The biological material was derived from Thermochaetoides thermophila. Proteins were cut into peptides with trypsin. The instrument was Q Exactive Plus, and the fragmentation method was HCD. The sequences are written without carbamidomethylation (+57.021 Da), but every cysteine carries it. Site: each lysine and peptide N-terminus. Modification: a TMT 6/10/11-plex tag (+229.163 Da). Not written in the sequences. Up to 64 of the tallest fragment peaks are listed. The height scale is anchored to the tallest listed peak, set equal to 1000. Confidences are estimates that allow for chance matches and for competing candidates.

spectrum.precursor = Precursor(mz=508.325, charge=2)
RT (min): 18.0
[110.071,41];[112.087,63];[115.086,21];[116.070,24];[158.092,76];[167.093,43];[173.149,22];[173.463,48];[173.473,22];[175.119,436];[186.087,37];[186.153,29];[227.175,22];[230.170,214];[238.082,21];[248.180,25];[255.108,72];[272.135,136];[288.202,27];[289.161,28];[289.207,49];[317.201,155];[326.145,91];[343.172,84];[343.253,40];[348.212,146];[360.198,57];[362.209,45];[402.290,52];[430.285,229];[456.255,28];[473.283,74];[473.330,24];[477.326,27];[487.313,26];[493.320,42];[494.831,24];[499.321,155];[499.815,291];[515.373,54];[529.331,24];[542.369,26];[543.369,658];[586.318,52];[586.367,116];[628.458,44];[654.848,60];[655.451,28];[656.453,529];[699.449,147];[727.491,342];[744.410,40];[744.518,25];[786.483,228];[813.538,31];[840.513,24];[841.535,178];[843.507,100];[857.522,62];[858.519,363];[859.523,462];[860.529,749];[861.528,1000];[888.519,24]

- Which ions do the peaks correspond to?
  175.119 y1; 289.161 y2; 360.198 y3; 473.283 y4; 586.367 y5; 699.449 y6; 317.201 b1; 430.285 b2; 543.369 b3; 656.453 b4; 727.491 b5; 841.535 b6; 158.092 y1-NH3; 272.135 y2-NH3; 343.172 y3-NH3; 456.255 y4-NH3; 289.207 a1; 402.290 a2; 515.373 a3; 628.458 a4; 813.538 a6; 499.321 p-H2O++; 499.815 p-NH3++; 186.087 AN internal; 227.175 LL internal; 112.087 imm. R-NH3; 230.170 cleaved tag

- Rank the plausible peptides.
  SLLIANR
How sure: 99%

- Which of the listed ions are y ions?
  y1, y2, y3, y4, y5 and y6.

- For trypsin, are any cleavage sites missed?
  None.